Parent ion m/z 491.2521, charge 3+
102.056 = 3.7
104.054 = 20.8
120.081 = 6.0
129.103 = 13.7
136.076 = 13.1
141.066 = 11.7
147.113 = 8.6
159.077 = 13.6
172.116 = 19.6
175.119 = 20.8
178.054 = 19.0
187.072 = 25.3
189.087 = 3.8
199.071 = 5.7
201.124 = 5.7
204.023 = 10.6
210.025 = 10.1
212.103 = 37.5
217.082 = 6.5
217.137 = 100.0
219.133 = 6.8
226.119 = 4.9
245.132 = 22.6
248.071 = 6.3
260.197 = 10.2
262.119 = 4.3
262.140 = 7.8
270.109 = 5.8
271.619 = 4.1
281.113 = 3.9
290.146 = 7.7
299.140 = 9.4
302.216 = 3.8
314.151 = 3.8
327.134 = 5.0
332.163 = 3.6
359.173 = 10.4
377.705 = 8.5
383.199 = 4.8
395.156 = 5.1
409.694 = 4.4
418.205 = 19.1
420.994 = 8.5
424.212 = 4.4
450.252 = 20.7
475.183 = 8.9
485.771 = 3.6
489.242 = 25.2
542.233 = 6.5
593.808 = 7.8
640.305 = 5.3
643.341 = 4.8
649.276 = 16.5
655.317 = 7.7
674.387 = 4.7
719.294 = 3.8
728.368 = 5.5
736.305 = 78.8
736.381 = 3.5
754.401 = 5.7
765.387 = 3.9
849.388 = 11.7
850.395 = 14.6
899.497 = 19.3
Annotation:
- y1+, 147.113
- y2+, 260.197
- y6+, 674.387
- y8+, 899.497
- y8++, 450.252
- y9++, 485.771
- y11++, 593.808
- y12++, 643.341
- b2+, 187.072
- y1-H2O+, 129.103
- a2+, 159.077
- imm. E, 102.056
Call: GEVDTAPQGNKDLK - firm
PTMs: none
Chemical formula: C61H102N18O24
Monoisotopic mass: 1470.7314 Da
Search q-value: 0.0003
Source protein: DNA-binding protein RFX5 (RFX5, P48382)
Position in protein: 583-596
Organism: Homo sapiens
Precursor neutral mass: 1470.734 Da

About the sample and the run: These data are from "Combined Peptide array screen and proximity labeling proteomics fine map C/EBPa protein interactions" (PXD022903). The sample analysed here came from Homo sapiens. Sample conditions: strain: NB4; material: cells; extract: neutravidin pulldown of biotinylated proteins; method: BioID, label-free DDA, Q Exactive HF-X. The digest was prepared with trypsin. Precursor fragmentation: HCD.